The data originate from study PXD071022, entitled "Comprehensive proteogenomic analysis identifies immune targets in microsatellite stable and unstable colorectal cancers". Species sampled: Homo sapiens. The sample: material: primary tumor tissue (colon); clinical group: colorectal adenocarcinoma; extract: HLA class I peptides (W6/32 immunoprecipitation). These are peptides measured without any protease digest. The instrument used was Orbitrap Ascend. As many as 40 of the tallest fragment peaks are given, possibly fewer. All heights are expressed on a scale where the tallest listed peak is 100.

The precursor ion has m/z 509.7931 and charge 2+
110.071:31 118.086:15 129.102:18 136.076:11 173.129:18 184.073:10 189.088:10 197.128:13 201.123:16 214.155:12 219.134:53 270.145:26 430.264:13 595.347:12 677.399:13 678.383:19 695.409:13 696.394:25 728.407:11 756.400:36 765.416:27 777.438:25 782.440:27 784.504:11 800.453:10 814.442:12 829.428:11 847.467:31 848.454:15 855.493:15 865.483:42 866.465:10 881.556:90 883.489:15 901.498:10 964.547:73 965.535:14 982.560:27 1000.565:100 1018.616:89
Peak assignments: y1 = 118.086; y2-H2O = 201.123; a2 = 214.155; y2 = 219.134; b5-NH3 = 595.347; b6-H2O = 695.409; b6-NH3 = 696.394; y7 = 777.438; b7-H2O = 782.440; b7 = 800.453; b8-H2O = 883.489; b8 = 901.498
Top candidate: QLKELTSTV
Posterior probability: 0.90
Mods: none | Elemental formula: C44H79N11O16 | Precursor mass error: +1.0 ppm | Intensity explained: 23% | Cleavages seen: 3 of 8 | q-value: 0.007 | Observed mass: 1017.572 Da | Order not shown by the fragments: Q1-L2, K3-S7